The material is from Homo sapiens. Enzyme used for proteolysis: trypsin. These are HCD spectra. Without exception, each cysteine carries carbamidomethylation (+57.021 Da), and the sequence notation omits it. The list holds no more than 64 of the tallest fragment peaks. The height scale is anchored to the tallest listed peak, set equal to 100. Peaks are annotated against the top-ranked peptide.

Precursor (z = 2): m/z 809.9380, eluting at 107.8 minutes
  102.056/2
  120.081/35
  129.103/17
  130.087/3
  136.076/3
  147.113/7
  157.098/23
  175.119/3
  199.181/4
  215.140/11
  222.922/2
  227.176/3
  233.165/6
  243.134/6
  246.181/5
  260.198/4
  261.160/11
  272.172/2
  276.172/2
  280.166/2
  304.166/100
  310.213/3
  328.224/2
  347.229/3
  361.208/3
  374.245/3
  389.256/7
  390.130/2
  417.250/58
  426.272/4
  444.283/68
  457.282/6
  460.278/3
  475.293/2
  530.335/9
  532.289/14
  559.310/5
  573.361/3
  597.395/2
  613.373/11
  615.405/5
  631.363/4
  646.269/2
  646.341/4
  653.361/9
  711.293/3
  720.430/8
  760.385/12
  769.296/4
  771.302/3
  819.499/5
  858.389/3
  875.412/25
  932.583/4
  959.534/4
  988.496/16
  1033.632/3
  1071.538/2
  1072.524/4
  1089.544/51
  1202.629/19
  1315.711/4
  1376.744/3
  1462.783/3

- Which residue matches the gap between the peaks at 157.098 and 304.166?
  They sit 147.068 apart, and that matches phenylalanine (F) (residue mass 147.068).

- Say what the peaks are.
  120.081 = F immonium, 129.103 = a1, 130.087 = y1-NH3, 147.113 = y1, 157.098 = b1, 199.181 = internal LI-CO, 215.140 = internal IT, 227.176 = internal LI, 233.165 = internal FL-CO, 260.198 = y2, 261.160 = internal FL, 276.172 = a2, 304.166 = b2, 310.213 = internal LIT-H2O, 328.224 = internal LIT, 347.229 = y3, 374.245 = internal FLI, 389.256 = a3, 417.250 = b3, 426.272 = y4-H2O, 444.283 = y4, 475.293 = internal FLIT, 530.335 = b4, 559.310 = y5, 613.373 = b5-H2O, 646.341 = y6, 760.385 = y7, 858.389 = y8-NH3, 875.412 = y8, 988.496 = y9, 1071.538 = y10-H2O, 1072.524 = y10-NH3, 1089.544 = y10, 1202.629 = y11, 1315.711 = y12, 1462.783 = y13

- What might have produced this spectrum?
  1) [+43.0058]-IFLITLDNSDPSLK	near certain

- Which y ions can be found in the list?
  y1, y2, y3, y4, y5, y6, y7, y8, y9, y10, y11, y12 and y13.

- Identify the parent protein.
  Ubiquitin conjugation factor E4 A (UBE4A, Q14139), residues 91 to 104.